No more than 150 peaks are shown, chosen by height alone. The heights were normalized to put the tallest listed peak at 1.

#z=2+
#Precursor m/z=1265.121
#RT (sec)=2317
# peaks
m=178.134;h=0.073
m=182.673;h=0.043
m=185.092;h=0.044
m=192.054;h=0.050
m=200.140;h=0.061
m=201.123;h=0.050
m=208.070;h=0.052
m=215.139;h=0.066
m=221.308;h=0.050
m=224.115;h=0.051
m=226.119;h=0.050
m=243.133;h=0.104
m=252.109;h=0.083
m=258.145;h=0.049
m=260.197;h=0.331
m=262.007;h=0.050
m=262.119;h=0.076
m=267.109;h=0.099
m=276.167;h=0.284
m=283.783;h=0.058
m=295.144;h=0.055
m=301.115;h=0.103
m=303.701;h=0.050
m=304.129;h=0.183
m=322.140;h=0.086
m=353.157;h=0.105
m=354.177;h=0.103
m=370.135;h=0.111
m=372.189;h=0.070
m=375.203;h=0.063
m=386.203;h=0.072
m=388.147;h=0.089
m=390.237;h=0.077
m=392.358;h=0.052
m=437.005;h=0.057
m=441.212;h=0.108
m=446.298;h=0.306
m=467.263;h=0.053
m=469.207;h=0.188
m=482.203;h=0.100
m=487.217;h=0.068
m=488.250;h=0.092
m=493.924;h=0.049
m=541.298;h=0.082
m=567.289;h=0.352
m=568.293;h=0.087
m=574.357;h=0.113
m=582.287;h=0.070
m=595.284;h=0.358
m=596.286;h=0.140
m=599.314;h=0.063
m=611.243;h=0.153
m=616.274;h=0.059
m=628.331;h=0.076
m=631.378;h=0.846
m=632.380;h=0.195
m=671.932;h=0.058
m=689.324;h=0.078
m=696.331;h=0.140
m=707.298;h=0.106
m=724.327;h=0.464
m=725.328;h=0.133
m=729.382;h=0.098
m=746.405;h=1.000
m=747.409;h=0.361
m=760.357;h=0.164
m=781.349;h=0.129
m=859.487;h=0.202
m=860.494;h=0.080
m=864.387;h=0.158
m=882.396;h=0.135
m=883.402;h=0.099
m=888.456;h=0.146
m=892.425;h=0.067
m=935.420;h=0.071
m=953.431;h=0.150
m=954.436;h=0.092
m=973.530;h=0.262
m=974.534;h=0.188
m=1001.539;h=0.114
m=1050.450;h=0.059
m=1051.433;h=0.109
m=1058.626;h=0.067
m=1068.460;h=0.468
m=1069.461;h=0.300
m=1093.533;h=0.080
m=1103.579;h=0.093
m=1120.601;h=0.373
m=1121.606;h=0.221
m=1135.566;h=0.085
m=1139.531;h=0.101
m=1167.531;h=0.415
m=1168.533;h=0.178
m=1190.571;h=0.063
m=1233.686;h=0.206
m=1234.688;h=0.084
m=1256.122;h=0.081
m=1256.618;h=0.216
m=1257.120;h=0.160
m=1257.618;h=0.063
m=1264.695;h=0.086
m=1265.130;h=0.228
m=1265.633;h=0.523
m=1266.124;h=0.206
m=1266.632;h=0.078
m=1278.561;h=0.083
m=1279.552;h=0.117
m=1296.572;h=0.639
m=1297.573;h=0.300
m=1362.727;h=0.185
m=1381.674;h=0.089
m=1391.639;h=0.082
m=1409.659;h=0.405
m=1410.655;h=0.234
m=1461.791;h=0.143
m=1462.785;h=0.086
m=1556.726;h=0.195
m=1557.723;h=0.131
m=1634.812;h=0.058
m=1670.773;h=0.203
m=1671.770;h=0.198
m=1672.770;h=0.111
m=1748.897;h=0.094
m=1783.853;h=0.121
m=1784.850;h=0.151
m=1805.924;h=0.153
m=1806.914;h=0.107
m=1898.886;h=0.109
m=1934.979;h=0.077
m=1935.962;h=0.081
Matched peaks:
a2	215.139
int NH-CO	224.115
b2	243.133
int NH	252.109
y2	260.197
int FN	262.119
int HE	267.109
int N(deam)GQ	301.115
int TNH	353.157
int GQSV	372.189
int IFN	375.203
int N(deam)GQS	388.147
y4	446.298
int ETNH	482.203
a5	567.289
a5 isotope	568.293
y5	574.357
b5	595.284
b5 isotope	596.286
y6	631.378
y6 isotope	632.380
b13-H2O++	696.331
b6-NH3	707.298
b6	724.327
b6 isotope	725.328
y7-NH3	729.382
y7	746.405
y7 isotope	747.409
b7	781.349
y8	859.487
y8 isotope	860.494
b8-H2O	864.387
b8	882.396
b8 isotope	883.402
b16++	892.425
b9-H2O	935.420
b9	953.431
b9 isotope	954.436
y9	973.530
y9 isotope	974.534
b10-H2O	1050.450
b10-NH3	1051.433
b10	1068.460
b10 isotope	1069.461
y20++	1093.533
y10-NH3	1103.579
y10	1120.601
y10 isotope	1121.606
a11	1139.531
b11	1167.531
b11 isotope	1168.533
y11	1233.686
y11 isotope	1234.688
parent-H2O++	1256.122
parent-NH3++	1256.618
parent-NH3++ isotope	1257.120
parent-NH3++ 2nd isotope	1257.618
parent++	1265.130
parent++ isotope	1265.633
parent++ 2nd isotope	1266.124
parent++ 3rd isotope	1266.632
b12-H2O	1278.561
b12-NH3	1279.552
b12	1296.572
b12 isotope	1297.573
y12	1362.727
b13-H2O	1391.639
b13	1409.659
b13 isotope	1410.655
y13	1461.791
y13 isotope	1462.785
b14	1556.726
b14 isotope	1557.723
b15	1670.773
b15 isotope	1671.770
b15 2nd isotope	1672.770
y16	1748.897
b16	1783.853
b16 isotope	1784.850
y17	1805.924
y17 isotope	1806.914
b17	1898.886
y18	1934.979
Match: IETNHEGTADVEIFNIN(deam)GQSVLK (99%)
PTMs: deamidation on N17
Theoretical neutral mass: 2528.2395 Da
Explained intensity: 80%
Cleavages seen: 18 of 22
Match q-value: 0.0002
Species: Flavobacterium johnsoniae
Precursor neutral mass: 2528.227 Da
Order taken from the database: I1-E2, N4-H5, S20-V21, L22-K23

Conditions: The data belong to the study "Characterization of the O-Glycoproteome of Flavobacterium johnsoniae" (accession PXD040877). Sample source (organism): Flavobacterium johnsoniae UW101. Experimental condition: strain: UW101; extract: SDS-PAGE gel bands, trypsin digest. The enzyme used for digestion was trypsin. Tandem mass spectra were obtained on Orbitrap Fusion Lumos.